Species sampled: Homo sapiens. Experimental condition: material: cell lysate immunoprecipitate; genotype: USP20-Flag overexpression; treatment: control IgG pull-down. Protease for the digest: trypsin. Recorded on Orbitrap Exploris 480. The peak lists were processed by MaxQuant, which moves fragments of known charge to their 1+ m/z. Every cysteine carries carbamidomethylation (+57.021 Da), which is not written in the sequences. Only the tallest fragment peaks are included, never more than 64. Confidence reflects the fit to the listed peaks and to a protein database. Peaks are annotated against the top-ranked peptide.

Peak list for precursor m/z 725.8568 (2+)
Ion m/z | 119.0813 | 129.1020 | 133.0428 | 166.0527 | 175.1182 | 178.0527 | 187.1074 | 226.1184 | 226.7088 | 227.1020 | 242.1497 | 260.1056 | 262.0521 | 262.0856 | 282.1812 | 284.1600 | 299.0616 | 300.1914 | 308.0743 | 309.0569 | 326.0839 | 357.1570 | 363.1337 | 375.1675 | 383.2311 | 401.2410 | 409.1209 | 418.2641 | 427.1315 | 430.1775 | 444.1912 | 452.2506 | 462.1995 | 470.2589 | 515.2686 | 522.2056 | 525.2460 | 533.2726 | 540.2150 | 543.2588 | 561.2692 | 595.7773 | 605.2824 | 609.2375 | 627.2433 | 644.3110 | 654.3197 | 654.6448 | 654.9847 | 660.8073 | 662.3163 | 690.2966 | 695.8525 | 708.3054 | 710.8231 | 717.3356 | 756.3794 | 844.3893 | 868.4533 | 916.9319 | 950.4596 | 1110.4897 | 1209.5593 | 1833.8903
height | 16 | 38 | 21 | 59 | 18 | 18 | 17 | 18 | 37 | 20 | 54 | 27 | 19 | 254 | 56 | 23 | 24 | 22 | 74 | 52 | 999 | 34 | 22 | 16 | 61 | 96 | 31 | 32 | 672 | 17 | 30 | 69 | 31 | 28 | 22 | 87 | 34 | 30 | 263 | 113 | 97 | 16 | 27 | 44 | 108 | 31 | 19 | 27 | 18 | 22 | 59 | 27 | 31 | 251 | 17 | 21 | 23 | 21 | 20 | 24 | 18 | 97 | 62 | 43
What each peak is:
ion	m/z
y1	175.1182
y6	756.3794
y8	950.4596
y9	1110.4897
y10	1209.5593
y10^2+	605.2824
b2	242.1497
b10-18^2+	561.2692
precursor-17^2+	717.3356
immonium C(cam)	133.0428
Putative IDs:
  LQVCGHEMLAHR	high, 90%
Mods: only the fixed ones
Molecular formula: C60H99N21O17S2
Matched intensity: 9%
Cleavages seen: 5 of 11
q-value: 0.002